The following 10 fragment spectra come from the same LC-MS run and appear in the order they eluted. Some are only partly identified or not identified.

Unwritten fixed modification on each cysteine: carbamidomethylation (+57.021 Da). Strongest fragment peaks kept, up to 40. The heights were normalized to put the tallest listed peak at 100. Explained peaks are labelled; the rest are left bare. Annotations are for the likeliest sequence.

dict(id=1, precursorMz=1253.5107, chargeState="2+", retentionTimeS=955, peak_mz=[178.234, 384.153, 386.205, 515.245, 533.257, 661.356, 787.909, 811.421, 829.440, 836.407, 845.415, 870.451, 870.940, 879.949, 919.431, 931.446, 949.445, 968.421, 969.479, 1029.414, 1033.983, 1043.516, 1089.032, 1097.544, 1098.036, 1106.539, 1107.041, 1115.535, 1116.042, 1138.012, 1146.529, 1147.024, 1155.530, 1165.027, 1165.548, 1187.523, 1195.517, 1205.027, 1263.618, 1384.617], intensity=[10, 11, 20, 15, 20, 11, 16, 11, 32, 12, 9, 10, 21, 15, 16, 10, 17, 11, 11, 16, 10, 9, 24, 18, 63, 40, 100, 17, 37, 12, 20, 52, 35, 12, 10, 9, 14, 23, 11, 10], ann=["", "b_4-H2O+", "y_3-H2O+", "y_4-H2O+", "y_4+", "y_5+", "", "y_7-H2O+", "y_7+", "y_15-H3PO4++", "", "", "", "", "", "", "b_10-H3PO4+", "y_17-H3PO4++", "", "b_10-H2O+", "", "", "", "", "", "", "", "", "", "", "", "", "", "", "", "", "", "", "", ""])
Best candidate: ENSAAPS[Phospho]PGRPQS[Phospho]AS[Phospho]PAKEEQK - leaning, 80%

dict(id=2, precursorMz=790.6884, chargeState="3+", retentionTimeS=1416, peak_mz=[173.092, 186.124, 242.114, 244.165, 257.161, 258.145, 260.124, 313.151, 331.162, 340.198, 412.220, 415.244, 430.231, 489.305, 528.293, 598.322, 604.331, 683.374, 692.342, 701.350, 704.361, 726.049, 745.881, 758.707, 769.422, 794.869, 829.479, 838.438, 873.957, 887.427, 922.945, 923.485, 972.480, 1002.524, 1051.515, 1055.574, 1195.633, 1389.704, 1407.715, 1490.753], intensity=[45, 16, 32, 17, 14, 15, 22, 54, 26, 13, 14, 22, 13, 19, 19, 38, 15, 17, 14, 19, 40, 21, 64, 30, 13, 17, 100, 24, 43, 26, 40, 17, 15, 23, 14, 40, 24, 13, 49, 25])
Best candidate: not identified

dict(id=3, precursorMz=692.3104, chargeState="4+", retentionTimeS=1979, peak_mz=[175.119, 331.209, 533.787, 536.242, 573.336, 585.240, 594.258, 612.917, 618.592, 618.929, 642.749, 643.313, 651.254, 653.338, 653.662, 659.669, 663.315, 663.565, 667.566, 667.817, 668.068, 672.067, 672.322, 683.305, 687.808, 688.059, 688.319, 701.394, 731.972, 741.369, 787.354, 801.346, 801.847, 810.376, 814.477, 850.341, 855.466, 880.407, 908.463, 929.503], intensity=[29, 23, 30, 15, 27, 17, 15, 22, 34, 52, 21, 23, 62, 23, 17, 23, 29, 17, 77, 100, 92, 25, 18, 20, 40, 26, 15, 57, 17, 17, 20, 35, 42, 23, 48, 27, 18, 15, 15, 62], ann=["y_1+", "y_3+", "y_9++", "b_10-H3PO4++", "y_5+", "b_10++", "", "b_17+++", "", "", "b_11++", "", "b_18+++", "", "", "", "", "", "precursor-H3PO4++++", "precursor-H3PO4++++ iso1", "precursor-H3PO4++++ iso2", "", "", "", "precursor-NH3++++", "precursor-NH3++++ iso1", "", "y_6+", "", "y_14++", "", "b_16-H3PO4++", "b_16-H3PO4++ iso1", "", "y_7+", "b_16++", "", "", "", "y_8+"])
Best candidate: RT[Phospho]GESARSEDDAASGEHDIQIEGVR picked at isotope +1 - doubtful, 30% or RTGESARS[Phospho]EDDAASGEHDIQIEGVR picked at isotope +1 - doubtful, 30% or RTGES[Phospho]ARSEDDAASGEHDIQIEGVR picked at isotope +1 - doubtful, 25%
These differ only in where the modification sits.

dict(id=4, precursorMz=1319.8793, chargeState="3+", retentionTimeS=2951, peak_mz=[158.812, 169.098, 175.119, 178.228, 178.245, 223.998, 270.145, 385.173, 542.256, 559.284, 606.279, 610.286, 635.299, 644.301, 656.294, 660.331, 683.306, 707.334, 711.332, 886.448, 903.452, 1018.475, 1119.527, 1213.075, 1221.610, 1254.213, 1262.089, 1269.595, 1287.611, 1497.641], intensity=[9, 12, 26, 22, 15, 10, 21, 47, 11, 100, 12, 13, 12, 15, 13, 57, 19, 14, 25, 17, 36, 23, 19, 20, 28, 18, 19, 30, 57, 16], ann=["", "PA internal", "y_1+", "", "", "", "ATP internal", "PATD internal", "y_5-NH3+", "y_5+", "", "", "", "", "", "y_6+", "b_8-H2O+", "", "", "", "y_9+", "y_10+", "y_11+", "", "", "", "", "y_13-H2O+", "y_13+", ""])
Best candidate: SATPATDGS[Phospho]AT[Phospho]PATDGSVTPATDGSIT[Phospho]PATDGSVTPATDR - doubtful, 10% or SATPATDGSAT[Phospho]PAT[Phospho]DGSVTPATDGSIT[Phospho]PATDGSVTPATDR - doubtful, 10% or SAT[Phospho]PATDGS[Phospho]AT[Phospho]PATDGSVTPATDGSITPATDGSVTPATDR - doubtful, 5% or SAT[Phospho]PATDGSAT[Phospho]PAT[Phospho]DGSVTPATDGSITPATDGSVTPATDR - doubtful, 5%
These differ only in where the modification sits.

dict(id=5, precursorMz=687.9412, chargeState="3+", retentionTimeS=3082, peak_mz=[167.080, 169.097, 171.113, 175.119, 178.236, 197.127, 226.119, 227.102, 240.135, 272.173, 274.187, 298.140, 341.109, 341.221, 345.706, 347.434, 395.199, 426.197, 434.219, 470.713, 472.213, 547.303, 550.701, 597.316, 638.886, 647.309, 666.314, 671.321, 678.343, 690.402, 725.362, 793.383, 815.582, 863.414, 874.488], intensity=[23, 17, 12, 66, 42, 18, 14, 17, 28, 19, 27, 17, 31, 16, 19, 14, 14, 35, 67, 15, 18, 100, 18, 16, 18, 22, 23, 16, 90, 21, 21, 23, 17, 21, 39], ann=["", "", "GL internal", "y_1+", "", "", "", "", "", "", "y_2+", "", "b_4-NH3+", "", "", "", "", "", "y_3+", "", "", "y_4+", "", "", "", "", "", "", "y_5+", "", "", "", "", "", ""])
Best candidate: QN[Deamidated]GGLEDS[Phospho]GSGDGQMLCVR picked at isotope +1 - fairly confident, 90%
Molecular formula: C76H126N25O36PS2; Explained intensity: 40%

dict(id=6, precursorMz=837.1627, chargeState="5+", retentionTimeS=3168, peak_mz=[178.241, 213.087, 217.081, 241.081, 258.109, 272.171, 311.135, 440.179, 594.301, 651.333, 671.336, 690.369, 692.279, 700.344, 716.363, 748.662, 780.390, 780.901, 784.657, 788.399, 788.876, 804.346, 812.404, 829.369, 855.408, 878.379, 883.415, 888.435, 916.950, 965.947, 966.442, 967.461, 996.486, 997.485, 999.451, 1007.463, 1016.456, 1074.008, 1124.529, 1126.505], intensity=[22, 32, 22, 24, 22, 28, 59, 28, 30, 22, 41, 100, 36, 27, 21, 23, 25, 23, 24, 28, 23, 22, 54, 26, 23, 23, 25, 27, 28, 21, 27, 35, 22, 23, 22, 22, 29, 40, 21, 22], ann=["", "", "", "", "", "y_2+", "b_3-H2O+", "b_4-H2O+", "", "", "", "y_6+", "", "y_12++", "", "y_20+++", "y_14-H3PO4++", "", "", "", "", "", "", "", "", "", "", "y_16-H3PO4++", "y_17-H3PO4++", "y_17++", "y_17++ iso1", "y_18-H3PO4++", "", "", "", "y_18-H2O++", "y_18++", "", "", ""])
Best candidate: EAQELGS[Phospho]PEDRLQDSSDPDTGSEEEVSSRLS[Phospho]PPHSPR picked at isotope +1 - doubtful, 35% or EAQELGSPEDRLQDS[Phospho]SDPDTGSEEEVSSRLS[Phospho]PPHSPR picked at isotope +1 - doubtful, 5% or EAQELGSPEDRLQDSS[Phospho]DPDTGSEEEVSSRLS[Phospho]PPHSPR picked at isotope +1 - doubtful, 5%
These differ only in where the modification sits.

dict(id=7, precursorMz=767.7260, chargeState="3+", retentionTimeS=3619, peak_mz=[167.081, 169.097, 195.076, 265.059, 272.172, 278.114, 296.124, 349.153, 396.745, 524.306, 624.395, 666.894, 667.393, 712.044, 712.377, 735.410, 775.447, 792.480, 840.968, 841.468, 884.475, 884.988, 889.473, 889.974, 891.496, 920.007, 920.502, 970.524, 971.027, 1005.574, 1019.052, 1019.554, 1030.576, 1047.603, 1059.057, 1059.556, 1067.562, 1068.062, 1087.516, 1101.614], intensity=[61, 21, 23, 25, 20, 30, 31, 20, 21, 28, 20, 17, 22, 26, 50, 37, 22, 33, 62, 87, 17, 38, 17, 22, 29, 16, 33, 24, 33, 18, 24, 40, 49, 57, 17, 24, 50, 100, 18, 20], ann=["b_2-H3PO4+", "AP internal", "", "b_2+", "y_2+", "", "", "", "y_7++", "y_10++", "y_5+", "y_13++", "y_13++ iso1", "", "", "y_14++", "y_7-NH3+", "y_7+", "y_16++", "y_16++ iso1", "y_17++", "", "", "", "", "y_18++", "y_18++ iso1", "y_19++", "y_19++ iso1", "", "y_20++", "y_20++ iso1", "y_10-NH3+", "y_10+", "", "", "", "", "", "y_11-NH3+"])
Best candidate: PS[Phospho]PTASPNHTLAPASPAPVRPR - confident, 99%
Molecular formula: C97H158N31O32P; Mass error: +5.9 ppm; Explained intensity: 61%

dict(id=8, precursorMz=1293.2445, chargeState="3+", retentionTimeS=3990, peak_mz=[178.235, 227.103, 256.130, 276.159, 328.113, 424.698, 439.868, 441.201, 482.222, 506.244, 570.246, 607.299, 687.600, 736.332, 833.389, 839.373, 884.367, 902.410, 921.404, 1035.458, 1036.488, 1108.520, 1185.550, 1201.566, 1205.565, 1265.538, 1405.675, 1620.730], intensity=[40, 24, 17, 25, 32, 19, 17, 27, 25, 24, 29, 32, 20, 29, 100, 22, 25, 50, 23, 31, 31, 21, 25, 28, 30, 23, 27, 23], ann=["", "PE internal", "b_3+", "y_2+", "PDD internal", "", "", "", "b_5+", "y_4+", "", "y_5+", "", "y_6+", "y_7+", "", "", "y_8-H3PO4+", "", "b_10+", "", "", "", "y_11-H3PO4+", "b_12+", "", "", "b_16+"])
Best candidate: APSPEPPTEEVAAETNSTPDDLEAQDALS[Phospho]PETTEEK picked at isotope +2 - fairly confident, 90%
Molecular formula: C158H248N39O72P; Explained intensity: 57%

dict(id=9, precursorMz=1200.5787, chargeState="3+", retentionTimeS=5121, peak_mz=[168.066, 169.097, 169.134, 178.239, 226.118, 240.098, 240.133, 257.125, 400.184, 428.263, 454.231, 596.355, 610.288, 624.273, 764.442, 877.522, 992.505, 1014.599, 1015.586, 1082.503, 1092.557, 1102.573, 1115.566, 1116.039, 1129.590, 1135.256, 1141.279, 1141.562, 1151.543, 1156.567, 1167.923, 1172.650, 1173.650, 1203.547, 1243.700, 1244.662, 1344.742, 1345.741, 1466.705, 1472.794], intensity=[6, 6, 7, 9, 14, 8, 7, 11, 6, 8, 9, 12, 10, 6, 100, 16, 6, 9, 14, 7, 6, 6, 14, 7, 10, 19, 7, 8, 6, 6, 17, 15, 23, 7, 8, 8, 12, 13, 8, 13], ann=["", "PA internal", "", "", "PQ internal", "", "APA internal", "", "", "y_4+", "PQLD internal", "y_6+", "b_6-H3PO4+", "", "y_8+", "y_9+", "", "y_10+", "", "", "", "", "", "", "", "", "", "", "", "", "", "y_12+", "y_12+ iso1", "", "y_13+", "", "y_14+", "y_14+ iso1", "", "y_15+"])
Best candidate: SS[Phospho]PQLDPLRKS[Phospho]PTMEQAVQTASAHLPAPAPVGR picked at isotope +2 - doubtful, 30% or SSPQLDPLRKS[Phospho]PT[Phospho]MEQAVQTASAHLPAPAPVGR picked at isotope +2 - doubtful, 20% or S[Phospho]SPQLDPLRKS[Phospho]PTMEQAVQTASAHLPAPAPVGR picked at isotope +2 - doubtful, 15% or SSPQLDPLRKS[Phospho]PT[Phospho]MEQ[Deamidated]AVQTASAHLPAPAPVGR picked at isotope +1 - doubtful, 15%

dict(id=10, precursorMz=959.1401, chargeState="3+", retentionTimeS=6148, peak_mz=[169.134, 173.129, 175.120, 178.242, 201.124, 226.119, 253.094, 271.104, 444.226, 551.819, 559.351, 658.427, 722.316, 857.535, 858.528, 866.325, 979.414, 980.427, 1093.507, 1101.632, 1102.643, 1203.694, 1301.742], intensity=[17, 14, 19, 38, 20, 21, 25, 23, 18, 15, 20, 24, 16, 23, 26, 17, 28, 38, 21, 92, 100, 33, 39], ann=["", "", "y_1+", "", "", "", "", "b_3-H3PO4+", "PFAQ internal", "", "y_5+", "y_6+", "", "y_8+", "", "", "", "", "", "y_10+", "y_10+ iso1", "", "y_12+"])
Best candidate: NSS[Phospho]LPSEQHGDDLIVTPFAQVLASLR picked at isotope +1 - doubtful, 30% or NS[Phospho]SLPSEQHGDDLIVTPFAQVLASLR picked at isotope +1 - doubtful, 25% or NSSLPS[Phospho]EQHGDDLIVTPFAQVLASLR picked at isotope +1 - doubtful, 25% or NSSLPSEQHGDDLIVT[Phospho]PFAQVLASLR picked at isotope +1 - doubtful, 5%
These differ only in where the modification sits.

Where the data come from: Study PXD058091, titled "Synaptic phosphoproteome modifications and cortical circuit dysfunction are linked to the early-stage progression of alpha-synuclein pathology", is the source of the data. This sample is of Mus musculus origin. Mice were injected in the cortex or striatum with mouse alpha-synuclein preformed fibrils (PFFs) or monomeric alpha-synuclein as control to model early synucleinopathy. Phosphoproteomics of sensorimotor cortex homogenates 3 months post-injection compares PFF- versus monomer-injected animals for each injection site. Cortex homogenized in ammonium bicarbonate with inhibitors, acetone precipitated, reduced/alkylated (iodoethanol), barocycler trypsin digestion, C18 desalting, PolyMAC phosphopeptide enrichment; nanoLC C18 160-min gradient, Orbitrap Fusion Lumos DDA HCD. The proteins were cleaved with trypsin. MS instrument: Orbitrap Fusion Lumos | fragmentation: HCD.